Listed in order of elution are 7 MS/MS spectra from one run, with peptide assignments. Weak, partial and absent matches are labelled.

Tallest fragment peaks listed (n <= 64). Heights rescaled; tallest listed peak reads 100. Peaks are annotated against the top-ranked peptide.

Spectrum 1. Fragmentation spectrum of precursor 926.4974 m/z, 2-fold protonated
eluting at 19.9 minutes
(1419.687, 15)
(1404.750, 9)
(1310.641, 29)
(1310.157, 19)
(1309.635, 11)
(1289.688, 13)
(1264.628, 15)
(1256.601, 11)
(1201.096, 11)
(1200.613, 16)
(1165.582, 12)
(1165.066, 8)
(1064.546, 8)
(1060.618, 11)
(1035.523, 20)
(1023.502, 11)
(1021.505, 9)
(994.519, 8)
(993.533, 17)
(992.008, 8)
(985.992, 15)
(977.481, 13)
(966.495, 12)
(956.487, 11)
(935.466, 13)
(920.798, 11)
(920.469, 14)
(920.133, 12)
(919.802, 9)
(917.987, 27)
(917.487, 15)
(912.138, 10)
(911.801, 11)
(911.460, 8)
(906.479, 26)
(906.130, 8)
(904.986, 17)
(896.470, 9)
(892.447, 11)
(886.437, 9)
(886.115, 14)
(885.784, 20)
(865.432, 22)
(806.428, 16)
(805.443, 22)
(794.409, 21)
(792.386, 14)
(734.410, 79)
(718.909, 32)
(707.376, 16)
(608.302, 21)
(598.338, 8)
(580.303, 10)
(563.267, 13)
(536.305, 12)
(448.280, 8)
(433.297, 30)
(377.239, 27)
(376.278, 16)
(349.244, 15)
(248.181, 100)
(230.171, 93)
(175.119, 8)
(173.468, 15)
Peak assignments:
| m/z | ion |
|---|---|
| 230.17 | whole tag |
| 376.28 | y1 |
| 433.30 | y2 |
| 563.27 | b2 |
| 792.39 | b5 |
| 917.49 | prec-H2O++ |
| 917.99 | prec-NH3++ |
| 1060.62 | y9 |
| 1404.75 | y13 |
| 1419.69 | b12 |
Candidate: [TMT6plex]-W[Dioxidation]DSAAGGSVVLDGK[TMT6plex]
Posterior probability: 40%
Runners-up: none

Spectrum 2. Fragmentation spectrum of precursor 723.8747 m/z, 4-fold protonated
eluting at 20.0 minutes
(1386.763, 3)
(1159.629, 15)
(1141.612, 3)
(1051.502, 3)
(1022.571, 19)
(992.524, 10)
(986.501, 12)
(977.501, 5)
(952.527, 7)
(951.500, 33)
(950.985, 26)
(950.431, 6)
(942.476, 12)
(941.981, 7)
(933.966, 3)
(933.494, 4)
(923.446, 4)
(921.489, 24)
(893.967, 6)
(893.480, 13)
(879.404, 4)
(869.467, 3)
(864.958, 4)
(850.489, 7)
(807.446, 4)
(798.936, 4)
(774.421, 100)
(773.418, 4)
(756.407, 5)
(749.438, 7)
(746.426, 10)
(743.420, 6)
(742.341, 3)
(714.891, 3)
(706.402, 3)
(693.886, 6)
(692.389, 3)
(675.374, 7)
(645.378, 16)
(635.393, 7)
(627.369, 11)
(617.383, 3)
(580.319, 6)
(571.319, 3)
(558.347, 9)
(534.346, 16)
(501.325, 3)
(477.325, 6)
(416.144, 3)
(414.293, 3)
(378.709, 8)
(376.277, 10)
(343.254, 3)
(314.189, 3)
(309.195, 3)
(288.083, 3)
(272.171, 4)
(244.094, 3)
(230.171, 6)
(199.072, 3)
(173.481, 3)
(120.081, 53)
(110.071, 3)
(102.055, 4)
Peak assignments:
| m/z | ion |
|---|---|
| 102.06 | Imm-E |
| 110.07 | Imm-H |
| 120.08 | Imm-F |
| 230.17 | whole tag |
| 244.09 | int(DQ) |
| 288.08 | int(N[Deamidated]GD) |
| 309.20 | y4-H2O++ |
| 343.25 | b1 |
| 376.28 | y1 |
| 414.29 | b2 |
| 416.14 | int(N[Deamidated]GDQ) |
| 477.33 | y2 |
| 501.33 | b3 |
| 534.35 | y3 |
| 558.35 | b4 |
| 571.32 | y9-H2O++ |
| 580.32 | y9++ |
| 617.38 | y4-H2O |
| 627.37 | b5-H2O |
| 635.39 | y4 |
| 645.38 | b5 |
| 693.89 | y11++ |
| 743.42 | y12++ |
| 746.43 | a6 |
| 749.44 | y5 |
| 756.41 | b6-H2O |
| 774.42 | b6 |
| 798.94 | y13-NH3++ |
| 807.45 | y13++ |
| 850.49 | y6 |
| 864.96 | y14++ |
| 921.49 | b7 |
| 941.98 | y16-H2O++ |
| 942.48 | y16-NH3++ |
| 950.99 | y16++ |
| 977.50 | y17-H2O++ |
| 986.50 | y17++ |
| 992.52 | b8 |
| 1022.57 | y8 |
| 1141.61 | y9-H2O |
| 1159.63 | y9 |
| 1386.76 | y11 |
Candidate: [TMT6plex]-LASGSEFAN[Deamidated]GDQVNIHATTNTGTK[TMT6plex]
Posterior probability: 90%
Runners-up: none

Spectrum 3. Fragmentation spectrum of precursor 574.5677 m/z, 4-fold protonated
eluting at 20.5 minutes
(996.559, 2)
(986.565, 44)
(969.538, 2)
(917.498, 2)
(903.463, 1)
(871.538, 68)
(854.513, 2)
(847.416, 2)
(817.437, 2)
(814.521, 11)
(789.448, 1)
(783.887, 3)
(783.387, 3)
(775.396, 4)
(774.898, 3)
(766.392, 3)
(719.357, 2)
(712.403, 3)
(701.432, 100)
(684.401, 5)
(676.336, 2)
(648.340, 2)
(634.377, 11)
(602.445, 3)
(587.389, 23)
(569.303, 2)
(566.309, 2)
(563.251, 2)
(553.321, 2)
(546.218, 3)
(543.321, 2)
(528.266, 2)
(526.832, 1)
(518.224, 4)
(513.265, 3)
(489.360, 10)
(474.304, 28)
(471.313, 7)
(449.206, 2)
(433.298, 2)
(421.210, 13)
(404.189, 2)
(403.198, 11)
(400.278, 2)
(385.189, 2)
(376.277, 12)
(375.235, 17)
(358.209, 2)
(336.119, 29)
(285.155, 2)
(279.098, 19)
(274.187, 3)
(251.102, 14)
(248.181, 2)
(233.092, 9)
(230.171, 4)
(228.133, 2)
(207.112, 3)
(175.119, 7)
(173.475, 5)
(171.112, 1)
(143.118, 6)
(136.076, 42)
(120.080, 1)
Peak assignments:
| m/z | ion |
|---|---|
| 136.08 | Imm-Y |
| 230.17 | whole tag |
| 376.28 | y1 |
| 400.28 | b2 |
| 471.31 | b3 |
| 489.36 | y2 |
| 602.45 | y3 |
| 634.38 | b4 |
| 719.36 | b11++ |
| 766.39 | y11-NH3++ |
| 774.90 | y11++ |
| 775.40 | y11++ isotope |
| 783.39 | b12++ |
| 783.89 | b12++ isotope |
| 847.42 | b13++ |
Candidate: [TMT6plex]-VAAYIN[Deamidated]GHEHDQQLIK[TMT6plex]
Posterior probability: 85%
Runners-up: none

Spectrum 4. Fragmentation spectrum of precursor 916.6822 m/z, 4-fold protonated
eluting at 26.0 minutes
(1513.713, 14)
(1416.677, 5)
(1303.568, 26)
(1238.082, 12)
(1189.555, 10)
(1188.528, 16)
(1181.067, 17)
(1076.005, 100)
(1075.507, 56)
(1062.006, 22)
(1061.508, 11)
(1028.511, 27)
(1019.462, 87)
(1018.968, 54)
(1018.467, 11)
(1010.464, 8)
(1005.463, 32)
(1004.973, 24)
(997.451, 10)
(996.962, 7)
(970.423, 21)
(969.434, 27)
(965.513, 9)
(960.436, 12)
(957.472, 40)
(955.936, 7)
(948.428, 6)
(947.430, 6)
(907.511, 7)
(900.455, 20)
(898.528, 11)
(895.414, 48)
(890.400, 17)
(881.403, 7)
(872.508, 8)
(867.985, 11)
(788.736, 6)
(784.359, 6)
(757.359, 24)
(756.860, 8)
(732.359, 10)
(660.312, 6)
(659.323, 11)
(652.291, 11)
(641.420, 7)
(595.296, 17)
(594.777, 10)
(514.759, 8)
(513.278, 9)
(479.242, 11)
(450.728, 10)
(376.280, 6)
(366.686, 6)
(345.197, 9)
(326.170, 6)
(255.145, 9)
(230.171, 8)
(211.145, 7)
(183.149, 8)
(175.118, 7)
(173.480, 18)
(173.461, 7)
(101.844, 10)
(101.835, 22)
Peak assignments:
| m/z | ion |
|---|---|
| 175.12 | y1 |
| 183.15 | int(IP-CO) |
| 211.15 | int(IP) |
| 230.17 | whole tag |
| 366.69 | y5++ |
| 450.73 | y7++ |
| 479.24 | y8++ |
| 514.76 | y9++ |
| 594.78 | y10++ |
| 595.30 | y4 |
| 652.29 | y11++ |
| 659.32 | b4 |
| 732.36 | y5 |
| 757.36 | y13++ |
| 784.36 | b12++ |
| 881.40 | b14-H2O++ |
| 890.40 | b14++ |
| 900.46 | y7 |
| 957.47 | y8 |
| 960.44 | b16-H2O++ |
| 969.43 | b16++ |
| 1010.46 | b17-NH3++ |
| 1018.97 | b17++ |
| 1019.46 | b17++ isotope |
| 1028.51 | y9 |
| 1075.51 | b18++ |
| 1076.01 | b18++ isotope |
| 1188.53 | y10 |
| 1238.08 | b21++ |
| 1303.57 | y11 |
| 1416.68 | y12 |
| 1513.71 | y13 |
Candidate: [TMT6plex]-NEADC[Carbamidomethyl]GEASFTRPDGTVIPLN[Deamidated]C[Carbamidomethyl]AGPAHAYWR as its M+1 isotope
Posterior probability: 90%
Runners-up: none

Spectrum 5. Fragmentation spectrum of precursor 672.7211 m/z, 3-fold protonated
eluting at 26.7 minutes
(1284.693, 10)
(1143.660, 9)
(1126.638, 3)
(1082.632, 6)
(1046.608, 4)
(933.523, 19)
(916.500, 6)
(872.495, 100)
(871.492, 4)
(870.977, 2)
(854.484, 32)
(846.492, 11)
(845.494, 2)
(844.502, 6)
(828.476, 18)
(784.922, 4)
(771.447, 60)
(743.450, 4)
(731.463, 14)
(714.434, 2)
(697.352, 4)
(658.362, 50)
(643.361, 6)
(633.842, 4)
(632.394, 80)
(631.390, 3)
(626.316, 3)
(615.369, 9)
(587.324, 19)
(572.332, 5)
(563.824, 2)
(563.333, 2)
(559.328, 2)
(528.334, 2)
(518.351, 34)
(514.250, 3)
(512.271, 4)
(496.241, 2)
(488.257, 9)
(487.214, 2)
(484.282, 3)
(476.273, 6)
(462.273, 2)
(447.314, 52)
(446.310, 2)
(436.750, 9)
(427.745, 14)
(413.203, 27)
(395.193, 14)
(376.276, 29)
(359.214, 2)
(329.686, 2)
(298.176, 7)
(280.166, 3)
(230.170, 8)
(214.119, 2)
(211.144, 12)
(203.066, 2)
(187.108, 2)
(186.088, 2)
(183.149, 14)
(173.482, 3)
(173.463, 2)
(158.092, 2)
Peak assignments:
| m/z | ion |
|---|---|
| 158.09 | int(NA-CO) |
| 183.15 | int(PL-CO) |
| 186.09 | int(NA) |
| 203.07 | int(SD) |
| 211.14 | int(PL) |
| 214.12 | int(VN) |
| 230.17 | whole tag |
| 280.17 | int(PLS-H2O) |
| 298.18 | int(PLS) |
| 359.21 | b1 |
| 376.28 | y1 |
| 413.20 | int(PLSD) |
| 447.31 | y2 |
| 488.26 | b2 |
| 512.27 | int(PLSDV) |
| 518.35 | y3 |
| 559.33 | a3 |
| 563.33 | y9-H2O++ |
| 563.82 | y9-NH3++ |
| 572.33 | y9++ |
| 587.32 | b3 |
| 615.37 | y4-NH3 |
| 626.32 | int(PLSDVN) |
| 632.39 | y4 |
| 658.36 | b4 |
| 714.43 | y5-NH3 |
| 731.46 | y5 |
| 743.45 | a5 |
| 771.45 | b5 |
| 828.48 | y6-H2O |
| 844.50 | a6 |
| 846.49 | y6 |
| 854.48 | b6-H2O |
| 872.50 | b6 |
| 916.50 | y7-NH3 |
| 933.52 | y7 |
| 1046.61 | y8 |
| 1082.63 | b8 |
| 1126.64 | y9-NH3 |
| 1143.66 | y9 |
| 1284.69 | b10 |
Candidate: [TMT6plex]-EEVALTPLSDVNAAK[TMT6plex] as its M+1 isotope
Posterior probability: 99%
Runners-up: none

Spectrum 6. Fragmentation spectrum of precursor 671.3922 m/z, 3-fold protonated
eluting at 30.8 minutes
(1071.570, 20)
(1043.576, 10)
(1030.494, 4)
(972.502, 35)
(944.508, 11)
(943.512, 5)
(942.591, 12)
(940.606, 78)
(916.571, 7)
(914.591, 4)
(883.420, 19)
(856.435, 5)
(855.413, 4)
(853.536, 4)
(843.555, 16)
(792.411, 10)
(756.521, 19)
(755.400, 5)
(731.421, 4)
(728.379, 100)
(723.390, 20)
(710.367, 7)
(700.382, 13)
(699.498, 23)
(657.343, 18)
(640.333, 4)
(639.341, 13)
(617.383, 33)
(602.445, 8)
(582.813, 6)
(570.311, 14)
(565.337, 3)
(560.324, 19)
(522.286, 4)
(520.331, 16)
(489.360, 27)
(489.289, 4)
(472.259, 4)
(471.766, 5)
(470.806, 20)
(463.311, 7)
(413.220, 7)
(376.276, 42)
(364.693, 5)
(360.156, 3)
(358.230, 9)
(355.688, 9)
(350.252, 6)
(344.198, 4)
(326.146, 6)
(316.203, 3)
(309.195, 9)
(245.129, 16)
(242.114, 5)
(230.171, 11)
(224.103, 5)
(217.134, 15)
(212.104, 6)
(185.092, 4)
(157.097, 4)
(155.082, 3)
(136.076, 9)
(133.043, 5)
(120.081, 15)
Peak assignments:
| m/z | ion |
|---|---|
| 120.08 | Imm-F |
| 155.08 | int(GP) |
| 157.10 | int(PS-CO) |
| 185.09 | int(PS) |
| 217.13 | int(PF-CO) |
| 224.10 | int(PSG-H2O) |
| 230.17 | whole tag |
| 242.11 | int(PSG) |
| 245.13 | int(PF) |
| 344.20 | int(PFV) |
| 350.25 | y4++ |
| 358.23 | b2 |
| 376.28 | y1 |
| 470.81 | y7++ |
| 489.36 | y2 |
| 565.34 | int(PSGPLL) |
| 570.31 | b4 |
| 602.45 | y3 |
| 657.34 | b5 |
| 699.50 | y4 |
| 700.38 | a6 |
| 710.37 | b6-H2O |
| 728.38 | b6 |
| 756.52 | y5 |
| 843.56 | y6 |
| 940.61 | y7 |
| 944.51 | a8 |
| 972.50 | b8 |
| 1043.58 | a9 |
| 1071.57 | b9 |
Candidate: [TMT6plex]-GAPDSAPFVPSGPLLK[TMT6plex] as its M+1 isotope
Posterior probability: 99%
Runners-up: none

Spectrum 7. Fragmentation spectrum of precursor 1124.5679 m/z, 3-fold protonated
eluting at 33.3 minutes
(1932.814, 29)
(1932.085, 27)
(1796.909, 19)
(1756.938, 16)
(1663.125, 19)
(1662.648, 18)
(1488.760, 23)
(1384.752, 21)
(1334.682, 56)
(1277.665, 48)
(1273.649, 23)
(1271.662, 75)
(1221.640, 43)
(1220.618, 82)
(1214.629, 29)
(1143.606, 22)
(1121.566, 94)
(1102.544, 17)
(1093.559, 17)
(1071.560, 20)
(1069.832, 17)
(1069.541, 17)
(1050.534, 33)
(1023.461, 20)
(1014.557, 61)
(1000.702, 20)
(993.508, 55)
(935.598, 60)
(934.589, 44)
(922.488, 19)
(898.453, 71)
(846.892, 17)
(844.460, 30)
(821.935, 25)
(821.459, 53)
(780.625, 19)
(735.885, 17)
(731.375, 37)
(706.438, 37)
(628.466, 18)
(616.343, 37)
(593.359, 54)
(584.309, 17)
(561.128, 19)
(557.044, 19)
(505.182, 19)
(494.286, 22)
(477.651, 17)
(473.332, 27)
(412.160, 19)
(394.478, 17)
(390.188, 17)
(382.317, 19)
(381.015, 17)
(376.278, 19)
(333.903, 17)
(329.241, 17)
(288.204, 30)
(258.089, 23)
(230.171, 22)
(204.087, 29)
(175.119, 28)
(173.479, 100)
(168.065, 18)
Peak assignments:
| m/z | ion |
|---|---|
| 175.12 | y1 |
| 230.17 | whole tag |
| 258.09 | int(PC[Carbamidomethyl]) |
| 288.20 | y2 |
| 494.29 | b2 |
| 593.36 | b3 |
| 616.34 | y5 |
| 706.44 | b4 |
| 731.38 | y6 |
| 821.46 | b5 |
| 844.46 | y7 |
| 898.45 | y17++ |
| 993.51 | b7 |
| 1014.56 | y9 |
| 1050.53 | b8 |
| 1121.57 | b9 |
| 1143.61 | y10 |
| 1214.63 | y11 |
| 1220.62 | b10 |
| 1271.66 | y12 |
| 1277.67 | b11 |
| 1334.68 | b12 |
| 1384.75 | y13 |
| 1488.76 | b14 |
Candidate: [TMT6plex]-TYVLDGDGAVGGPGSPGPC[Carbamidomethyl]LGAEGLLDQAELR as its M+1 isotope
Posterior probability: 99%
Runners-up: none

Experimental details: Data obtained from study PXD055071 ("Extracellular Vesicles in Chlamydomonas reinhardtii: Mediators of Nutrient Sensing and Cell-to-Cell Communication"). Organism(s): Chlamydomonas reinhardtii. The study examines extracellular vesicles released by the green microalga Chlamydomonas reinhardtii at different growth stages and under nitrogen depletion. EV proteomes were compared across logarithmic growth, nitrogen depletion and plateau (stationary) stage cultures, each in triplicate. Recorded for this sample: material: extracellular vesicles from culture medium. The peptides come from proteins digested with trypsin. Acquisition: HCD on Orbitrap Fusion.